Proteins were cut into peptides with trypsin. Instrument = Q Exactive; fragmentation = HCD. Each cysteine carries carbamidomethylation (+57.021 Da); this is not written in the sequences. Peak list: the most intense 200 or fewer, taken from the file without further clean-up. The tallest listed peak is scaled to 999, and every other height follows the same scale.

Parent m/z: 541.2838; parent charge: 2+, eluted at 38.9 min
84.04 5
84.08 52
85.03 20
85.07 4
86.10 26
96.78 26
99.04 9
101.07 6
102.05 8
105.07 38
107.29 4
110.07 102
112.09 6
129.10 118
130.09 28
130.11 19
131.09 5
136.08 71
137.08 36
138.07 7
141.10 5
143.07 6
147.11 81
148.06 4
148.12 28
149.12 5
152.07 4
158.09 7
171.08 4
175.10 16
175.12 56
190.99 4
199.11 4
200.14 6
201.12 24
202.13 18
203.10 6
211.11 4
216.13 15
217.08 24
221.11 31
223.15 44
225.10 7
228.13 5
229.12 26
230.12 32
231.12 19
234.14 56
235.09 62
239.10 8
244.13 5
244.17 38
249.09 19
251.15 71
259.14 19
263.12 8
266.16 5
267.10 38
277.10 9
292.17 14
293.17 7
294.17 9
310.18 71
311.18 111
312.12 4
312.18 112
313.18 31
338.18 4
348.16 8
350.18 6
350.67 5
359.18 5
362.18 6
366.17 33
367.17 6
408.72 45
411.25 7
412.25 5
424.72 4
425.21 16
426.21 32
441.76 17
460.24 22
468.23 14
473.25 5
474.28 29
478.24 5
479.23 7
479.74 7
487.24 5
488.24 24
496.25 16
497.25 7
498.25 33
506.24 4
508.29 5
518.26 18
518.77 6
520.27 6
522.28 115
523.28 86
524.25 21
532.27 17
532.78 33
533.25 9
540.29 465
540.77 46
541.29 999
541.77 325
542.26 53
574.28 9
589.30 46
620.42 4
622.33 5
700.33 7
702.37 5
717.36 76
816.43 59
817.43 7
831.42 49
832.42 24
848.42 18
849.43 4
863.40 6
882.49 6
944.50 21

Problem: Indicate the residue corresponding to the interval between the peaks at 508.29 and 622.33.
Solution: With a residue mass of 114.04, asparagine (N) matches the gap of 114.04.

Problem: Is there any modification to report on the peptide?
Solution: No.

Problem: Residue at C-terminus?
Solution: Lysine, i.e. K.

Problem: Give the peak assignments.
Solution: y1+ +K (147.11), y2+ +S (234.14), y4+ +PE (460.24), y5+ +N (574.28), y6+ +K (702.37), y7+ +E (831.42), y8+ +L (944.50), b2+ +HL (251.15), b4+ +EK (508.29), b5+ +N (622.33), b7+ +PE (848.42), b7++ (424.72), b8++ +S (468.23), y1-H2O+ (129.10), y1-NH3+ (130.09), y2-H2O+ (216.13), b3-H2O+ (362.18), a2+ (223.15), p-H2O++ (532.27), p-NH3++ (532.78), imm K-NH3 (84.08), imm L/I (86.10), imm E (102.05), imm H (110.07), y1-H2O+ M+1 (130.11), y1-NH3+ M+1 (131.09), y7+ M+1 (832.42), b7+ M+1 (849.43)

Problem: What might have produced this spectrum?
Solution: HLEKNPESK - 0.99

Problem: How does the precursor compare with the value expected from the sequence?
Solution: The computed m/z is 541.2855; the error is therefore -3.1 ppm.

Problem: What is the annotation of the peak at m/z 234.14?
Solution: The ion y2+ accounts for m/z 234.14: the last 2 residues (SK), charge 1+.

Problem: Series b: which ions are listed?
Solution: b2, b4, b5, b7 and b8.

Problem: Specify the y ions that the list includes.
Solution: y1, y2, y4, y5, y6, y7 and y8.